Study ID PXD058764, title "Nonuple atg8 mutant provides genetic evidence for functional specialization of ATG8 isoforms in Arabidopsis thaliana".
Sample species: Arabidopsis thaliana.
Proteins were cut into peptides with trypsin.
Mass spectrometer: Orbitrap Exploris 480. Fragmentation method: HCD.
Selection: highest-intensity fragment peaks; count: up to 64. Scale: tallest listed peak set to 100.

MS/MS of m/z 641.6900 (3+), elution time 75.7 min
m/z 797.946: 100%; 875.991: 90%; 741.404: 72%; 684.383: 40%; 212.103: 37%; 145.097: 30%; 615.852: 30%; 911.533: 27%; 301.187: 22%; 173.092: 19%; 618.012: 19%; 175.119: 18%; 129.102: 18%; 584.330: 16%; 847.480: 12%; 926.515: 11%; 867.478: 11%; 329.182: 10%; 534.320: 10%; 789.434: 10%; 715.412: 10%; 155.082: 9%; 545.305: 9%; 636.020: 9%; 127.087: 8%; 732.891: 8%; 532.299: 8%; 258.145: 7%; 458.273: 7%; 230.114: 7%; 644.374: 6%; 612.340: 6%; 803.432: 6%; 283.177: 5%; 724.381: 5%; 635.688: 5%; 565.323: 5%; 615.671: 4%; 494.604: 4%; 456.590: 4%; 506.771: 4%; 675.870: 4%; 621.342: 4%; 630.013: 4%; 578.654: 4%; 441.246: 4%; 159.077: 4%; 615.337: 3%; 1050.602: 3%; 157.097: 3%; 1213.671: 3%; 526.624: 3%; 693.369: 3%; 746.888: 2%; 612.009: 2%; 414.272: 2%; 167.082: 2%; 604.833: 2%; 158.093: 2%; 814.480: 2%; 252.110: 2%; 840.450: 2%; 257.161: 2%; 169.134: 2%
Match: ATGVLNHYRPVAVSPSVR
Match probability: 0.99
Elemental formula: C85H139N27O24; Calculated mass: 1922.0486 Da; Precursor mass error: -0.2 ppm; Explained intensity: 90%; Measured neutral mass: 1922.048 Da; Cleavage: one end was not made by the enzyme; Stretches of unproven order: P15-V17
Explained peaks: 797.946 (y(14)++) | 875.991 (y(16)++) | 741.404 (y(13)++) | 684.383 (y(12)++) | 212.103 (b(3)-H2O+) | 145.097 (a(2)+) | 615.852 (y(11)++) | 911.533 (y(9)+) | 301.187 (a(4)+) | 173.092 (b(2)+) | 618.012 (y(17)+++) | 175.119 (y(1)+) | 129.102 (int GV-CO) | 584.330 (y(16)+++) | 847.480 (y(15)++) | 926.515 (y(17)++) | 867.478 (y(16)-NH3++) | 329.182 (b(4)+) | 534.320 (y(10)++) | 789.434 (y(14)-NH3++) | 715.412 (y(7)+) | 155.082 (b(2)-H2O+) | 545.305 (y(5)+) | 636.020 (prec-NH3+++) | 732.891 (y(13)-NH3++) | 258.145 (int TGV) | 458.273 (y(4)+) | 230.114 (b(3)+) | 644.374 (y(6)+) | 635.688 (prec-H2O+++) | 565.323 (y(15)+++) | 506.771 (b(9)++) | 675.870 (y(12)-NH3++) | 441.246 (y(4)-NH3+) | 159.077 (int TG) | 1050.602 (y(10)-NH3+) | 157.097 (int GV) | 1213.671 (y(11)-NH3+) | 693.369 (b(7)+) | 604.833 (b(11)++) | 158.093 (y(1)-NH3+) | 814.480 (y(8)+) | 252.110 (int NH) | 257.161 (y(2)-NH3+)